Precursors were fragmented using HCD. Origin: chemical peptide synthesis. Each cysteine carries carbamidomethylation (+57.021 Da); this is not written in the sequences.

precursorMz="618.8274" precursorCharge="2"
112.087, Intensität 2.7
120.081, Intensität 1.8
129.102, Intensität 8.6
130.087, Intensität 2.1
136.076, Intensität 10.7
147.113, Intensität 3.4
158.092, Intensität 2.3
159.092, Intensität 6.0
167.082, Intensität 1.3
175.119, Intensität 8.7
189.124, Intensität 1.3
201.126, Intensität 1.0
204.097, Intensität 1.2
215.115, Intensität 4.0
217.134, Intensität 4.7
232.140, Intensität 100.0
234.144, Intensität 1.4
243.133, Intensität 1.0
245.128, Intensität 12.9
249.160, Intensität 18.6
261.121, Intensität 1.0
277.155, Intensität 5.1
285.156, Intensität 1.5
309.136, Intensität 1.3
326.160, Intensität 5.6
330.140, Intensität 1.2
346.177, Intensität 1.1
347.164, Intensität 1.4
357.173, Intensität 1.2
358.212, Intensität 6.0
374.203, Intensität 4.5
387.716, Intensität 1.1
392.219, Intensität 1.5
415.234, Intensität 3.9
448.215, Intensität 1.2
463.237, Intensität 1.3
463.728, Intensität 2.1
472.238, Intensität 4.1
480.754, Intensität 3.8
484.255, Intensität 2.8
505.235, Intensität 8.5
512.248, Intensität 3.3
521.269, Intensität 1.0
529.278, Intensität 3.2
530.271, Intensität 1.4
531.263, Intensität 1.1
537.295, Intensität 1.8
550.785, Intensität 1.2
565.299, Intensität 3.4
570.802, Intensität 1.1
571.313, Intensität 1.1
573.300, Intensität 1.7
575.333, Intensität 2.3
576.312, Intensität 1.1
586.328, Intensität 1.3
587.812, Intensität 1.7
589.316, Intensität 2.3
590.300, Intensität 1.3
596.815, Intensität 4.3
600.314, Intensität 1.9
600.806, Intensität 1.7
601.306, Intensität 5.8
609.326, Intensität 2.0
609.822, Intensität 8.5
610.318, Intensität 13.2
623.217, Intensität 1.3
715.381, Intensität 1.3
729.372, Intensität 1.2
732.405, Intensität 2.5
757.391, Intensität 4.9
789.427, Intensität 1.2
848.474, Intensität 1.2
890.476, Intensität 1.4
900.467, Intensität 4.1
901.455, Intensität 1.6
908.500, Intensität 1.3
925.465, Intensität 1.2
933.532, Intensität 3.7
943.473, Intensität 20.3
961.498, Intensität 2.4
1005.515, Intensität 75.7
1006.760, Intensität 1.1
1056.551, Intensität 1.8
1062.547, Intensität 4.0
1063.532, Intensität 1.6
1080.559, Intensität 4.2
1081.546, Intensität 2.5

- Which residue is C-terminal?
  Arginine, symbol R.

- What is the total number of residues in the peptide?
  The peptide has 10 residues.

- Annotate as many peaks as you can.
  175.119	y1 +R
232.140	y2 +G
347.164	y3 +D
448.215	y4 +T
505.235	y5 +G
387.716	y7 2+ +RI
480.754	y8 2+ +W
537.295	y9 2+ +I
277.155	b2 +YI
463.237	b3 +W
890.476	b7
1005.515	b8 +D
1062.547	b9 +G
158.092	y1-NH3
215.115	y2-NH3
330.140	y3-NH3
600.314	y6-H2O
757.391	y7-NH3
943.473	y8-NH3
472.238	y8-NH3 2+
1056.551	y9-NH3
715.381	b5-NH3
249.160	a2
609.822	parent-H2O 2+
610.318	parent-NH3 2+
112.087	Imm-R-NH3
136.076	Imm-Y
159.092	Imm-W

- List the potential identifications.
  YIWRIGTDGR, near certain